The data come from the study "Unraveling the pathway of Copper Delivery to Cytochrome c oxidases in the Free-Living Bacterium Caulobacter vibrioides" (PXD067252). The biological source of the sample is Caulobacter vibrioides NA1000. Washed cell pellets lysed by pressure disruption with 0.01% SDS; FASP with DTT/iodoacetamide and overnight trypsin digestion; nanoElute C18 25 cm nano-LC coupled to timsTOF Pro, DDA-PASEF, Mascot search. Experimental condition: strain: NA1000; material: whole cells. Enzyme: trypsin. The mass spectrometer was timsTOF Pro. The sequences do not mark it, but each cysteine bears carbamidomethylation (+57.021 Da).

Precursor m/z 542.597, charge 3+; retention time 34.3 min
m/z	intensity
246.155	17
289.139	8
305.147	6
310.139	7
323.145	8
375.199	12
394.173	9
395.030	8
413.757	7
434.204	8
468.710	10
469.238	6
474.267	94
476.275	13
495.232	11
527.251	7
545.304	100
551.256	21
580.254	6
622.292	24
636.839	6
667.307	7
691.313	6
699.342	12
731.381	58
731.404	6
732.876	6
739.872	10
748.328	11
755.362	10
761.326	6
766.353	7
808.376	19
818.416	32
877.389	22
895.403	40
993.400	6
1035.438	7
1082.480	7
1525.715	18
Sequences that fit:
  VEGAHGAWSWAVEAR 0.99
Elemental formula: C73H104N22O21; Calculated monoisotopic mass: 1624.7746 Da; Matched intensity: 68%; Cleavages seen: 9 of 14; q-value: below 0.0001; Taxon: Caulobacter vibrioides
Assigned peaks: y2 (246.155); y3 (375.199); y4 (474.267); y5 (545.304); y6 (731.381); y7 (818.416); y13^2+ (699.342); b6 (551.256); b7 (622.292); b8 (808.376); b9 (895.403); b9-H2O (877.389); int(GAHG) (323.145)